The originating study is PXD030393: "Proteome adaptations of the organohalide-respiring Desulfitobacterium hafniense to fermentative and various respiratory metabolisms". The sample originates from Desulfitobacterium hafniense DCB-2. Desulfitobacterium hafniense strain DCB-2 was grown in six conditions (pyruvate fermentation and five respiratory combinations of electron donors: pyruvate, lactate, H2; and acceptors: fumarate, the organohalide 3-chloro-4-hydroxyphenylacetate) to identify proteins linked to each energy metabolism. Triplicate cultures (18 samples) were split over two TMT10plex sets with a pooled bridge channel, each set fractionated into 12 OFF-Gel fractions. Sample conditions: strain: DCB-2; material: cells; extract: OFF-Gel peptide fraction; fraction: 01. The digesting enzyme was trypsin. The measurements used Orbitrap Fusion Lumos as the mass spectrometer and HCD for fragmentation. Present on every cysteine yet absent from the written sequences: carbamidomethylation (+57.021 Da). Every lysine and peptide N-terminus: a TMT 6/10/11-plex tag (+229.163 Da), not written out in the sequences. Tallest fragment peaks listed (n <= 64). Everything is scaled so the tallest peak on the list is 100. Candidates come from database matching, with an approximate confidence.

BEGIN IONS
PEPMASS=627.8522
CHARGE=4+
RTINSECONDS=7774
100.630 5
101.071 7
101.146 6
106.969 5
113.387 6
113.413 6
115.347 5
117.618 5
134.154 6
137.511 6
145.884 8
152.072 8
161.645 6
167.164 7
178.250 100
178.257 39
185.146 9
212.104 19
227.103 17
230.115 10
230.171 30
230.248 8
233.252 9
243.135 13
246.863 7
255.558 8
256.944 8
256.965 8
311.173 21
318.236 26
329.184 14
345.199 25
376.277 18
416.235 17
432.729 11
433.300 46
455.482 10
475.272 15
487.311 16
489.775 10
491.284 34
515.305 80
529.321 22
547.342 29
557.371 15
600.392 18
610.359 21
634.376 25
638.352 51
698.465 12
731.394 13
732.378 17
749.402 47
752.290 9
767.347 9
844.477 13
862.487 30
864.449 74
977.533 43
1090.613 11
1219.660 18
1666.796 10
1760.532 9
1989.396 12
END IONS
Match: AW(+3.99)FPEIIEVGATVLDSNGK (confidence 90%)
Modifications: oxidation to kynurenine on W2 | Share of listed intensity explained: 46% | Cleavages seen: 12 of 18 | Protein's organism: Desulfitobacterium hafniense | Precursor neutral mass: 2507.380 Da | Order not shown by the fragments: A1-W2, P4-E5, V9-V13
Assignments: y1 376.28, y2 433.30, y3 547.34, y4 634.38, y5 749.40, y6 862.49, b2 491.28, b3 638.35, b5 864.45, b6 977.53, b7 1090.61, b8 1219.66, y5-H2O 731.39, y5-NH3 732.38, y6-H2O 844.48, a3 610.36, internal-GAT-H2O 212.10, internal-GAT 230.12, internal-VGAT 329.18, whole tag 230.17